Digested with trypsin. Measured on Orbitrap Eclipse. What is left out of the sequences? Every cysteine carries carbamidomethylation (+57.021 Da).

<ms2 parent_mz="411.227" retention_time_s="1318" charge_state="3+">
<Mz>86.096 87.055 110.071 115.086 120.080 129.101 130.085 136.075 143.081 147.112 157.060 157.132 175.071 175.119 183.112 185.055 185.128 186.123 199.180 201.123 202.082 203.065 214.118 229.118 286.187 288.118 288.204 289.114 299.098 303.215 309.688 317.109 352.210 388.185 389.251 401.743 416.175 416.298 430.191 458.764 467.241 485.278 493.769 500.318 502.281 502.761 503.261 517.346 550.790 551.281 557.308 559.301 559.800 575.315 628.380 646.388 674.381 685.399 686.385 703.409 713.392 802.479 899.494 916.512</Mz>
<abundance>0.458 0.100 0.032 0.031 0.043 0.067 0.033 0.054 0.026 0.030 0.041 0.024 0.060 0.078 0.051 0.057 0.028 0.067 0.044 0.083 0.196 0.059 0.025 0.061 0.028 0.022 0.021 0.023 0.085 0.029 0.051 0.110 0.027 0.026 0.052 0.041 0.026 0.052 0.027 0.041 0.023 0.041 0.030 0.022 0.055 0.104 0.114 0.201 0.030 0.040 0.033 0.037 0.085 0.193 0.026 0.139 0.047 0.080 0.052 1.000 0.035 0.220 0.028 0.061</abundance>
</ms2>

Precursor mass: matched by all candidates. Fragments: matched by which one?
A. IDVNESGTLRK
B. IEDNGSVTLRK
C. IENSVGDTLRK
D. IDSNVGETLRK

The answer is IDSNVGETLRK, option D.

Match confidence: secure, 99%
Annotated peaks: y6 703.409, immonium L/I 86.096, y7 802.479, y4 517.346, internal SN 202.082, y5 646.388, internal DSN 317.109, immonium N 87.055, internal DSN-H2O 299.098, y10^2 559.800, a2 201.123, y6-H2O 685.399, internal NV-CO 186.123, y1-H2O 129.101, b2 229.118, internal DS-CO 175.071, internal DS 203.065, internal DS-H2O 185.055, y9^2 502.281, y6-NH3 686.385, y3 416.298, y7^2 401.743, y8^2 458.764, y10-NH3^2 551.281, y1-NH3 130.085, y1 147.112, y10-H2O^2 550.790, y9-NH3^2 493.769, y2 303.215, y2-NH3 286.187, y8-NH3 899.494, y6^2 352.210, b4 430.191, y5-H2O 628.380, internal DSNV 416.175, internal NV 214.118, internal GET 288.118, y4-NH3 500.318